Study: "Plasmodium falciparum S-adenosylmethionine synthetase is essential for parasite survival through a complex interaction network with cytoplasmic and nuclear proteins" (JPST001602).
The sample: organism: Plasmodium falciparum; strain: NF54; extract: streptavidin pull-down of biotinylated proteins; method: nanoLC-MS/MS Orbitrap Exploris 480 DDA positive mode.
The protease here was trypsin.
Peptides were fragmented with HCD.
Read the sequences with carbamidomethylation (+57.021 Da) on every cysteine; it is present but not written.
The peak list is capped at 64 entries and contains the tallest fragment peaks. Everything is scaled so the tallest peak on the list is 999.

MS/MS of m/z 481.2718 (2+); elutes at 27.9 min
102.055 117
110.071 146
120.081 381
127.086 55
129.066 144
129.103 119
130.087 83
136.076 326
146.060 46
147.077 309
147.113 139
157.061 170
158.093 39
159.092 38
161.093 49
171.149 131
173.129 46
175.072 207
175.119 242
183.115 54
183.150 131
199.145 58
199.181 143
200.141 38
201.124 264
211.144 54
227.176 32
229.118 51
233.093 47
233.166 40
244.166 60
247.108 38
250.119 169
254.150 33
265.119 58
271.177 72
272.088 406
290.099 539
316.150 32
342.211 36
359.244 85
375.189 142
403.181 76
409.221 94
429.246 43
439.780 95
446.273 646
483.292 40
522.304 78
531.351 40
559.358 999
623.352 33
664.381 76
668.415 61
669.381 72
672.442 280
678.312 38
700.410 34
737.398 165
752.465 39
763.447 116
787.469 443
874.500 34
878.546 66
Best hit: SSDIISALR
Estimated confidence: 99%
Elemental formula: C40H72N12O15; Calculated mass: 960.5240 Da; Error: +5.2 ppm; Share of listed intensity explained: 60%; Bonds covered: 7 of 8; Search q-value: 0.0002; Order not fixed by the main ion series: A7-L8
Peak labels:
175.119 → y1
359.244 → y3
446.273 → y4
559.358 → y5
672.442 → y6
787.469 → y7
874.500 → y8
175.072 → b2
290.099 → b3
403.181 → b4
158.093 → y1-NH3
271.177 → y2-NH3
342.211 → y3-NH3
429.246 → y4-NH3
157.061 → b2-H2O
272.088 → b3-H2O
147.077 → a2
375.189 → a4
173.129 → IS-CO internal
183.115 → IS-H2O internal
199.181 → II-CO internal
201.124 → IS internal
227.176 → II internal
229.118 → DI internal
316.150 → SDI internal